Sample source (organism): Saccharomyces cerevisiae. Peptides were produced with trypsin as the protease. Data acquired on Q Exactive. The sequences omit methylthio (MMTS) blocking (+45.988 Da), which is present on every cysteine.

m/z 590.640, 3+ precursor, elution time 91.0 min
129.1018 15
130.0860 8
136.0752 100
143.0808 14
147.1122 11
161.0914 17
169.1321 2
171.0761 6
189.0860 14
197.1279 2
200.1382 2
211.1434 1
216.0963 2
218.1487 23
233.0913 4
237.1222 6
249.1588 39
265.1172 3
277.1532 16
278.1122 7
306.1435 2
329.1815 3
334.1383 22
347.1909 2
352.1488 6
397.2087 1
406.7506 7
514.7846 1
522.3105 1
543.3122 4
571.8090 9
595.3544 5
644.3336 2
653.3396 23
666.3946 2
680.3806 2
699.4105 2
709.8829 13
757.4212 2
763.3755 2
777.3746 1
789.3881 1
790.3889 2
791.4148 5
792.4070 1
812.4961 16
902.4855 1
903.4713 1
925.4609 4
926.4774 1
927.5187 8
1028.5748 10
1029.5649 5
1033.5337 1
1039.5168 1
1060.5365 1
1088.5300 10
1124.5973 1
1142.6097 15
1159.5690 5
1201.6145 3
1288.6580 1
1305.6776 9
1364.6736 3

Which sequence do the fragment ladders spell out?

Precursor: m/z 590.640; charge: 3+; neutral mass: 1768.898 Da.

y series read C-terminus first; origin at water plus a proton (19.018):
y1 147.1122: +128.0944 = K
y2 218.1487: +71.0365 = A
y3 347.1909: +129.0422 = E
y5 543.3122: +196.1213 = tentatively P + V, order unknown
y6 699.4105: +156.0983 = R
y7 812.4961: +113.0856 = L/I
y8 927.5187: +115.0226 = D
y9 1028.5748: +101.0561 = T
y10 1142.6097: +114.0349 = N
y11 1305.6776: +163.0679 = Y
Delta (MH+ - last y): 464.23 = an open gap

b series, read from the N-terminus, beginning at a proton (1.007):
b2 189.0860: +188.0787 = tentatively G + M, or S + T, order unknown
b3 352.1488: +163.0628 = Y

From b 352.1488, y 1305.6776 and the neutral mass: 113.09 = L/I

What the steps support is [gap 188.0787]YLYNTDLR[gap 196.1213]EAK; they leave the rest open. Mass does not tell L from I, so L stands for either.

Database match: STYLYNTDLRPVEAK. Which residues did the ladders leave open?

- ST: calculated 188.080, observed 188.0787
- PV: calculated 196.121, observed 196.1213
Peptide mass: 1768.900 Da (calculated).

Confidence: almost certain, 99%
Fragment ions:
- y_1-H2O, 129.1018
- y_1-NH3, 130.0860
- Y immonium, 136.0752
- y_1, 147.1122
- a_2, 161.0914
- internal-PV-CO, 169.1321
- b_2-H2O, 171.0761
- b_2, 189.0860
- internal-PV, 197.1279
- y_2-H2O, 200.1382
- internal-NT, 216.0963
- y_2, 218.1487
- internal-TY-CO, 237.1222
- internal-YL-CO, 249.1588
- internal-TY, 265.1172
- internal-YL, 277.1532
- internal-YN, 278.1122
- y_3-H2O, 329.1815
- b_3-H2O, 334.1383
- y_3, 347.1909
- b_3, 352.1488
- internal-PVEA, 397.2087
- y_7(2+), 406.7506
- y_9(2+), 514.7846
- y_5, 543.3122
- y_10(2+), 571.8090
- y_11-H2O(2+), 644.3336
- y_11(2+), 653.3396
- y_6, 699.4105
- y_12(2+), 709.8829
- y_13(2+), 791.4148
- y_7, 812.4961
- y_8, 927.5187
- y_9, 1028.5748
- y_10-H2O, 1124.5973
- y_10, 1142.6097
- y_11-NH3, 1288.6580
- y_11, 1305.6776